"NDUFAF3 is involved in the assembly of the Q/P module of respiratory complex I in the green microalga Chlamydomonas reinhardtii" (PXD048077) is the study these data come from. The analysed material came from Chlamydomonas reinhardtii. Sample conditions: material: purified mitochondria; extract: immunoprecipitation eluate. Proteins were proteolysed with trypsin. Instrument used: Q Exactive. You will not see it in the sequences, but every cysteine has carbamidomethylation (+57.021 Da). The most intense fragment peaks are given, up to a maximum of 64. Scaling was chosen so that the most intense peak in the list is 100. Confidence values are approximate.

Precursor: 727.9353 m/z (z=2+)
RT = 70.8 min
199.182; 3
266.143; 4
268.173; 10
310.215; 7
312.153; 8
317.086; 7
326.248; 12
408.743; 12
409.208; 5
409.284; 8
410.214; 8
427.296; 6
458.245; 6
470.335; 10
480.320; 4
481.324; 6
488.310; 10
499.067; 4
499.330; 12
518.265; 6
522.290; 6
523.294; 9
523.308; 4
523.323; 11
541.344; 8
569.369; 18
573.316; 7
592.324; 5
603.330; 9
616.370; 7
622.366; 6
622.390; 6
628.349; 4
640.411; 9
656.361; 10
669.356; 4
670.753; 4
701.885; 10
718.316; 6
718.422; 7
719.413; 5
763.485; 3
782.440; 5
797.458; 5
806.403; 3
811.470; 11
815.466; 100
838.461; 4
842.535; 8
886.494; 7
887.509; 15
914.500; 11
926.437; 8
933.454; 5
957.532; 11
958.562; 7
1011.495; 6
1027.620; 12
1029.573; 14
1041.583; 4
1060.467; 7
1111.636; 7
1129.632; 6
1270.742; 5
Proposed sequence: LLVTAAAPPVDLFK - almost certain, 99%
Mods: none
Monoisotopic mass: 1453.8545 Da
Mass error: +1.1 ppm
Intensity explained: 40%
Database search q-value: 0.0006
Protein match: ATPase (CHLRE_14g619350v5, A0A2K3CXV0)
Position in protein: 501-514
Protein's organism: Chlamydomonas reinhardtii
Residues whose order the peaks leave open: L1-V3, P9-V10, D11-K14
Labelled peaks:
a2: 199.182
b3: 326.248
int(PPVD): 409.208
b4-H2O: 409.284
b4: 427.296
b5-H2O: 480.320
y4: 522.290
b6: 569.369
b7-H2O: 622.390
b7: 640.411
y6: 718.422
precursor-NH3^2: 719.413
y7-H2O: 797.458
y7: 815.466
y8: 886.494
y9: 957.532
y11-H2O: 1111.636
y11: 1129.632
Likely also present: GQLEANLLQVLEK [z=2] - y4 488.310, y5 616.370, y7 842.535, y9 1027.620